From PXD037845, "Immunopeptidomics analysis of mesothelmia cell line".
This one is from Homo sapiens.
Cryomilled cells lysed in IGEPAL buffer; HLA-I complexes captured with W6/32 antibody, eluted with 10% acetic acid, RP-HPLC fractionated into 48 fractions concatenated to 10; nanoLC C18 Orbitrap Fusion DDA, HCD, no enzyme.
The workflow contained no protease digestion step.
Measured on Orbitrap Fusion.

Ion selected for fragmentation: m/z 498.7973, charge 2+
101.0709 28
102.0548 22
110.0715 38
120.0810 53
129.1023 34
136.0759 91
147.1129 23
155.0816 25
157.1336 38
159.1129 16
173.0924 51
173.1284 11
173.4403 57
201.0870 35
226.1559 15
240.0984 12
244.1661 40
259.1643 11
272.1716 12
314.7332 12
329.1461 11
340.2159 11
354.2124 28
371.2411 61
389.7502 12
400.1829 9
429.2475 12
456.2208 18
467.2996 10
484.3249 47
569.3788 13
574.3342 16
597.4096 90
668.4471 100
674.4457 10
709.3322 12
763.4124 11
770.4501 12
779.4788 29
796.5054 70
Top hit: AEQALLPRV
Probability correct: 0.99
Mods: none; Molecular formula: C44H77N13O13; Precursor error: +3.7 ppm; Explained intensity: 49%; Cleavages seen: 5 of 8; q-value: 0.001; Measured neutral mass: 995.580 Da
Fragment ions: 101.0709 [imm Q], 102.0548 [imm E], 173.0924 [a2], 201.0870 [b2], 329.1461 [b3], 354.2124 [y3-NH3], 371.2411 [y3], 400.1829 [b4], 467.2996 [y4-NH3], 484.3249 [y4], 597.4096 [y5], 668.4471 [y6], 779.4788 [y7-NH3], 796.5054 [y7]